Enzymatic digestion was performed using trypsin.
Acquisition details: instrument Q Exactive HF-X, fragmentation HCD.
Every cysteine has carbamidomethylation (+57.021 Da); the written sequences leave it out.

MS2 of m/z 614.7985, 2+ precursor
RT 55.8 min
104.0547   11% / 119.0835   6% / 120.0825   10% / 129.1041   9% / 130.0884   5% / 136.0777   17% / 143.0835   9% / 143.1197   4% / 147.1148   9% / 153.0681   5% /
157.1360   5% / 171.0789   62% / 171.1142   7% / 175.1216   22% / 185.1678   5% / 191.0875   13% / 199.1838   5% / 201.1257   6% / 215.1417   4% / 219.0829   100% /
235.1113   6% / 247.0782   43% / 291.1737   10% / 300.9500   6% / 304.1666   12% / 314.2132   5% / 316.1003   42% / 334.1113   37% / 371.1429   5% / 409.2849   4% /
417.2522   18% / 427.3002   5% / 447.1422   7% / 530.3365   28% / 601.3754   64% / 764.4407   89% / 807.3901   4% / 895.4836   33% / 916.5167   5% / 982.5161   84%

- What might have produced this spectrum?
  DMSMYALIER
How sure: 0.99

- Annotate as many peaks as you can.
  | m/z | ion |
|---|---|
| 175.1216 | y1 |
| 304.1666 | y2 |
| 417.2522 | y3 |
| 530.3365 | y4 |
| 601.3754 | y5 |
| 764.4407 | y6 |
| 895.4836 | y7 |
| 982.5161 | y8 |
| 247.0782 | b2 |
| 334.1113 | b3 |
| 316.1003 | b3-H2O |
| 447.1422 | b4-H2O |
| 219.0829 | a2 |
| 235.1113 | internal YA |
| 104.0547 | imm(M) |
| 136.0777 | imm(Y) |

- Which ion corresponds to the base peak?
  The ion a2 gives the peak at m/z 219.0829; it corresponds to the first 2 residues (DM), charge 1+, minus CO.

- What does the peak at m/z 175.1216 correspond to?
  At m/z 175.1216: y1, corresponding to the last residue (R), charge 1+.

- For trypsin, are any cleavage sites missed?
  None present.